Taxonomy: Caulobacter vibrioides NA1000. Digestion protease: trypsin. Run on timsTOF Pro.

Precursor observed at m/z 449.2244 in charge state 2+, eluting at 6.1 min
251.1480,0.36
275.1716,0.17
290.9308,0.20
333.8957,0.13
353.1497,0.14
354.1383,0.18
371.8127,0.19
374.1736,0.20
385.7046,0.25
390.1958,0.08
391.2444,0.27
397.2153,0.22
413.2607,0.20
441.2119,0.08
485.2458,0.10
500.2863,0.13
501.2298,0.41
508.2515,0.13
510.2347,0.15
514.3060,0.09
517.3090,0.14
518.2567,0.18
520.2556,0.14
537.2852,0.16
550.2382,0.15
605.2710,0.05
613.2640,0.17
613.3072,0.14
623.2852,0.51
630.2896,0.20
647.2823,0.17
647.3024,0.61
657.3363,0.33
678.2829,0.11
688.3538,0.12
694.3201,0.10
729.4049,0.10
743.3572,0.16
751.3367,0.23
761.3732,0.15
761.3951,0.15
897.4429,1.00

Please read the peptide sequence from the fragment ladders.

The neutral mass is 896.434 Da for the 2+ precursor at m/z 449.2244.

y series, read from the C-terminus, beginning at water plus a proton (19.018):
y ion 275.1716: +256.1538 = a gap, perhaps K + Q
y ion 390.1958: +115.0242 = D
y ion 518.2567: +128.0609 = Q
y ion 647.3024: +129.0457 = E
Step from the final y ion to the whole peptide (MH+): 250.14 = a gap, perhaps H + L/I

b series from the N-terminal end, starting value H+ (1.007):
b2 251.1480: +250.1407 = a gap, perhaps H + L/I
b4 508.2515: +257.1035 = a gap, perhaps A + W, or E + Q
b5 623.2852: +115.0337 = D
b6 694.3201: +71.0349 = A
b7 751.3367: +57.0166 = G
Subtract the last b ion from the whole peptide (MH+, less water): 128.09 = K

Sequence with mass gaps: {250.1407}EQDAGK.

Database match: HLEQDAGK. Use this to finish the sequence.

Gap 250.1407 -> HL (250.143)
Calculated mass 896.435 Da; observed 896.434 Da.

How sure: very strong
What each peak is:
251.1480 b2
275.1716 y3
390.1958 y4
501.2298 y5-NH3
508.2515 b4
518.2567 y5
605.2710 b5-H2O
623.2852 b5
647.3024 y6
694.3201 b6
743.3572 y7-NH3
751.3367 b7
897.4429 precursor